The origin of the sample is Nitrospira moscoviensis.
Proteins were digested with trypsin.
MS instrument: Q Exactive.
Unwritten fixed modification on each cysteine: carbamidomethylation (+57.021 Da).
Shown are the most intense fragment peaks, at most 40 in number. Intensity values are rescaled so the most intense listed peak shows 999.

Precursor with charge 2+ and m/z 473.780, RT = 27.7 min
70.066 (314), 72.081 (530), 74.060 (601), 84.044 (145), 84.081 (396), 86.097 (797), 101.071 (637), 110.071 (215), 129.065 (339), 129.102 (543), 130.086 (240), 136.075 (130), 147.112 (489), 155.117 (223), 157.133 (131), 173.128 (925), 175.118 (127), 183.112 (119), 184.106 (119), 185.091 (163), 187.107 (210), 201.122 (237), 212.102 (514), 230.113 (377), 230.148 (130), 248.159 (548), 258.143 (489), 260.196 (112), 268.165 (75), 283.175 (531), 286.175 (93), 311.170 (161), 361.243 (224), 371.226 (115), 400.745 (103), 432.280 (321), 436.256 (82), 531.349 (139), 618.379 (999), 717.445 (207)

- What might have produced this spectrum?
  GATVSVALTK, 0.99

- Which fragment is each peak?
  y6 (618.379) | TV-CO internal (173.128) | immonium L/I (86.097) | a2 (101.071) | immonium T (74.060) | y2 (248.159) | y1-H2O (129.102) | immonium V (72.081) | b3-H2O (212.102) | y1 (147.112) | SVA internal (258.143) | immonium K-NH3 (84.081) | b3 (230.113) | b2 (129.065) | y4 (432.280) | y1-NH3 (130.086) | TV internal (201.122) | y3 (361.243) | VS internal (187.107) | y7 (717.445) | b4-H2O (311.170) | y5 (531.349) | y2-H2O (230.148) | TV-H2O internal (183.112) | SVAL internal (371.226) | y8-H2O^2 (400.745) | VSV internal (286.175) | VSV-H2O internal (268.165)

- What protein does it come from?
  DUF5666 domain-containing protein (NITMOv2_0572, A0A0K2G7S6), residues 46 to 55.